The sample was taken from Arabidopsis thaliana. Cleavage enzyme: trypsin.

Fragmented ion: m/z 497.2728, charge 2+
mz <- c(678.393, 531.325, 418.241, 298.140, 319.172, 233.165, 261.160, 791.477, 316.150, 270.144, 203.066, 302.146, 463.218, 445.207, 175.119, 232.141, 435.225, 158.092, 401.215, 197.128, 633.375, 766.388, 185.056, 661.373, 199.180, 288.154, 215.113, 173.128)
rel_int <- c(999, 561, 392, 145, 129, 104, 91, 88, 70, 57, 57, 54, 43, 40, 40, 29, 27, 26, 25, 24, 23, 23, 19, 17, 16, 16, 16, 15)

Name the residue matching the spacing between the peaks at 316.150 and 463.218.
Between the peaks lies a gap of 147.068, matching phenylalanine (F), for which the residue mass is 147.068.

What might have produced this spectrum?
N(+0.98)SIFIVSGR (confidence 0.98)

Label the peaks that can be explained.
158.092 is y1-NH3+ | 175.119 is y1+ | 185.056 is b2-H2O+ | 203.066 is b2+ | 215.113 is y2-NH3+ | 232.141 is y2+ | 233.165 is internal IF-CO | 261.160 is internal IF | 288.154 is a3+ | 298.140 is b3-H2O+ | 302.146 is y3-NH3+ | 316.150 is b3+ | 319.172 is y3+ | 401.215 is y4-NH3+ | 418.241 is y4+ | 435.225 is a4+ | 445.207 is b4-H2O+ | 463.218 is b4+ | 531.325 is y5+ | 661.373 is y6-NH3+ | 678.393 is y6+ | 791.477 is y7+

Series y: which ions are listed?
y1, y2, y3, y4, y5, y6 and y7.

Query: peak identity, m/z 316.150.
mz=316.150; ion=b3+; description=the first 3 residues (NSI), charge 1+